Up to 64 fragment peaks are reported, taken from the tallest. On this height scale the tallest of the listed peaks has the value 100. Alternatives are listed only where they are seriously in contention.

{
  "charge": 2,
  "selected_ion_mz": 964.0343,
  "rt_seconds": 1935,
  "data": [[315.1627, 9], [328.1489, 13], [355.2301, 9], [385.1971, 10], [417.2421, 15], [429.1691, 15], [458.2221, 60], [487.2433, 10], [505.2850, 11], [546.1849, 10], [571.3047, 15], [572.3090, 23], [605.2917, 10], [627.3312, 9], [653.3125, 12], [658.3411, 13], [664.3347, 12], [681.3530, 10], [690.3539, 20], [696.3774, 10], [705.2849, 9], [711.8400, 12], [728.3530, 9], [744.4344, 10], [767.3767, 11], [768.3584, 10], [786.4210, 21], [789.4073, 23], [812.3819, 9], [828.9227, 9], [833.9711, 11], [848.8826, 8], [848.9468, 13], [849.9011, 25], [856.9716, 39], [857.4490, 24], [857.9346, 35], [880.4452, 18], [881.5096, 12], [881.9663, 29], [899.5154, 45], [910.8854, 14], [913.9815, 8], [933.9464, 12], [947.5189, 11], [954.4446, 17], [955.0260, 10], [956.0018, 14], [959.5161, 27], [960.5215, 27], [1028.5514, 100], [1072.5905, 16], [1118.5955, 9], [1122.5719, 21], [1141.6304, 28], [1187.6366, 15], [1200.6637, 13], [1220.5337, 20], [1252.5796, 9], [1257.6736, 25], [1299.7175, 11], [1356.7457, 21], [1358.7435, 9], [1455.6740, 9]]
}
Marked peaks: 690.3539 is y6, 1028.5514 is y9 +PLQ, 1141.6304 is y10 +L, 1356.7457 is y12 +SK, 856.9716 is y15²⁺ +QDI, 458.2221 is b4, 571.3047 is b5 +I, 658.3411 is b6 +S, 786.4210 is b7 +K, 899.5154 is b8 +L, 315.1627 is y3-NH3, 487.2433 is y5-NH3, 881.5096 is b8-H2O, 881.9663 is b16-H2O²⁺, 955.0260 is parent-H2O²⁺
Top candidate: TIQDISKLPLQWTAGQK - highly likely, 90%
Modifications: none | Calculated monoisotopic mass: 1926.0575 Da | Precursor mass error: -1.8 ppm | Share of listed intensity explained: 38% | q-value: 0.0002 | Protein: CD177 antigen (Cd177, Q8R2S8) | Neutral mass: 1926.054 Da | Order not fixed by the main ion series: T1-I2, Q3-D4, P9-Q11, W12-K17

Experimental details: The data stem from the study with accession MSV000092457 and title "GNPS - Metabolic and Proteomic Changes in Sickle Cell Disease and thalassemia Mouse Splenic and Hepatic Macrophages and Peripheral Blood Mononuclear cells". This one is from Mus musculus. Experimental condition: material: spleen macrophages; health: beta-thalassemia; genotype: Hbbth3/+ (heterozygous beta1/beta2 globin deletion). Digestion was done with trypsin. Source instrument: timsTOF Pro 2.